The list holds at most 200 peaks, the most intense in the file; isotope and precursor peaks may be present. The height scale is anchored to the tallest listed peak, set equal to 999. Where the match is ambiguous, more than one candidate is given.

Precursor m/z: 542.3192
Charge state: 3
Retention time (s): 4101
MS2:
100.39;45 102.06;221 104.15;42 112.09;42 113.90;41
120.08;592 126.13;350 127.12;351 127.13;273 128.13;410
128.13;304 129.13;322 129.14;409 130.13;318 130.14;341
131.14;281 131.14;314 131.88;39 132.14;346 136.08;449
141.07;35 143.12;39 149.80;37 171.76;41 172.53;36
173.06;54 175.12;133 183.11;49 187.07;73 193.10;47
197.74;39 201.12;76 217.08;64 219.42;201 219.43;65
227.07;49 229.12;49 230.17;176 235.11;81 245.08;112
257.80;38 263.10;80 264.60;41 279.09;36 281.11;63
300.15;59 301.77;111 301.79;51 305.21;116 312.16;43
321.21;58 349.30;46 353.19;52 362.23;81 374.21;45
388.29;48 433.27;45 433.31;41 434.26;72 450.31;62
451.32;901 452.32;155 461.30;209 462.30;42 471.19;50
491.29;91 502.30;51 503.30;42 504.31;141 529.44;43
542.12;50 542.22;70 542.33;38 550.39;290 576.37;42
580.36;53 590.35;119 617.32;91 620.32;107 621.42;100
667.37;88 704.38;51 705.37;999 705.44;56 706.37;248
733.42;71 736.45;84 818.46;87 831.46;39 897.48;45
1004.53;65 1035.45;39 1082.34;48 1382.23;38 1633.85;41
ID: [+304.2071]-GVEDLADAVK[+304.2071]
Certainty: 99%
Mods: a TMTpro tag on the N-terminus and a TMTpro tag on K10
Calculated mass: 1623.9329 Da
Precursor error: +1.8 ppm
Matched intensity: 60%
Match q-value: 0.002
Observed mass: 1623.936 Da
Order taken from the database: none
Peak identities:
mz,ion
451.32,y1
550.39,y2
621.42,y3
736.45,y4
362.23,b1
461.30,b2
590.35,b3
705.37,b4
818.46,b5
433.31,a2
300.15,internal-DLA
102.06,Imm-E
305.21,intact tag
126.13,reporter ion
127.12,reporter ion
127.13,reporter ion
128.13,reporter ion
128.13,reporter ion
129.13,reporter ion
129.14,reporter ion
130.13,reporter ion
130.14,reporter ion
131.14,reporter ion
131.14,reporter ion
132.14,reporter ion
452.32,y1 iso1
706.37,b4 iso1

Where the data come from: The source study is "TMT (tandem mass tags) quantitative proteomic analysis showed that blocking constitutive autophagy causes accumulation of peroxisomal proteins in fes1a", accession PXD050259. The sample comes from Arabidopsis thaliana. Conditions of this sample: material: seedlings; medium: MS solid medium. Digestion: trypsin. Setup: Q Exactive HF, HCD.